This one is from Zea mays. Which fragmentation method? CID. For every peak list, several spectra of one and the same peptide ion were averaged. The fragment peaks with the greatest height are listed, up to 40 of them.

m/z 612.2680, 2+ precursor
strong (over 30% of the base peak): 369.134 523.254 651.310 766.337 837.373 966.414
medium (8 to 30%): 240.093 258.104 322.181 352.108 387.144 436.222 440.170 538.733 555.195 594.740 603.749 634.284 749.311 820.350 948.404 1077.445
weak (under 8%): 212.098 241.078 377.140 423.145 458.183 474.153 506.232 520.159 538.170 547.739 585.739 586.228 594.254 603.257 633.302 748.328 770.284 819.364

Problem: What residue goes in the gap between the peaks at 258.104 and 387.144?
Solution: Difference 129.040, in line with glutamate (E) (residue mass 129.043).

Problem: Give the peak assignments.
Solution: y2 +FR = 322.181, y3 +N = 436.222, y4 +S = 523.254, y5 +Q = 651.310, y6 +D = 766.337, y7 +A = 837.373, y8 +E = 966.414, y9 2+ +Q = 547.739, b2 +EQ = 258.104, b3 +E = 387.144, b4 +A = 458.183, y4-NH3 = 506.232, y5-H2O = 633.302, y5-NH3 = 634.284, y6-H2O = 748.328, y6-NH3 = 749.311, y7-H2O = 819.364, y7-NH3 = 820.350, y8-H2O = 948.404, y9-NH3 = 1077.445, y9-H2O 2+ = 538.733, b2-H2O = 240.093, b2-NH3 = 241.078, b3-H2O = 369.134, b4-H2O = 440.170, b5-H2O = 555.195, b7-H2O = 770.284, p-H2O 2+ = 603.257, p-NH3 2+ = 603.749

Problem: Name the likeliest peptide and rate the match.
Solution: EQEADQSNFR [0.99]

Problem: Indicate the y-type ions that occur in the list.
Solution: y2, y3, y4, y5, y6, y7, y8 and y9.